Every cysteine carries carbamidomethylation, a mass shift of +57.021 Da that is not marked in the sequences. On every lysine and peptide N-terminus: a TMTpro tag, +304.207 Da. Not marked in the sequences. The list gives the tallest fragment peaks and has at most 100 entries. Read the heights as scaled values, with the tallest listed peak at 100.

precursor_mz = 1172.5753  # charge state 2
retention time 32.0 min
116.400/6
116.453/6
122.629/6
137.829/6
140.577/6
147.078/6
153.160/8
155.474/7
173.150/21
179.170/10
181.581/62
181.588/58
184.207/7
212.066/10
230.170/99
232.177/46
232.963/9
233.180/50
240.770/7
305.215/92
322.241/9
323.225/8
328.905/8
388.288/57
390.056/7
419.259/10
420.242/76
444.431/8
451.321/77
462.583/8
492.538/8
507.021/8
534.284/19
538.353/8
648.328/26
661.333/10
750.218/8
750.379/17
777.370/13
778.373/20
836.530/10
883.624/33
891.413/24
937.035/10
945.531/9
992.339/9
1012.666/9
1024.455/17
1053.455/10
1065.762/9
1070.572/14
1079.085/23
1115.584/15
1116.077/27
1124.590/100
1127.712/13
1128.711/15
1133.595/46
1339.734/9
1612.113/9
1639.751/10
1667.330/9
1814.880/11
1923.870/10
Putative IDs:
1. DNNENCS(+79.97)NEKK: 0.99
Chemical formula: C74[13C]21H158N21[15N]6O36PS | Calculated monoisotopic mass: 2343.1348 Da | Error: +0.5 ppm | Explained intensity: 27% | Bonds covered: 8 of 10 | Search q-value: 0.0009 | Protein's organism: Plasmodium falciparum | Precursor neutral mass: 2343.136 Da
Identified fragments: tag ion = 305.215; y1 = 451.321; b1 = 420.242; y2 = 883.624; b3 = 648.328; b5 = 891.413; b2 = 534.284; b4 = 777.370; y3 = 1012.666

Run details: Species of origin: Plasmodium falciparum 3D7. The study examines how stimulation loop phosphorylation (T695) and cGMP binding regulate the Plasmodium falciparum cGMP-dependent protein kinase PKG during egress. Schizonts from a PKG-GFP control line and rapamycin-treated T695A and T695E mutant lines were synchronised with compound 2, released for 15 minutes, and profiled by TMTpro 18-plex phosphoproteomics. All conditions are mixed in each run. Conditions of this sample: strain: 3D7; material: schizonts; treatment: compound 2 for 2 h then washout for 15 min; extract: phosphopeptides (SMOAC TiO2 and Fe-NTA), high pH reversed-phase fraction; tmt mix: PKG-GFP control, pkg T695A and pkg T695E lines (rapamycin treated), 3 biological x 2 technical replicates; fraction: 4. The proteins underwent trypsin digestion. Setup: Orbitrap Eclipse, HCD.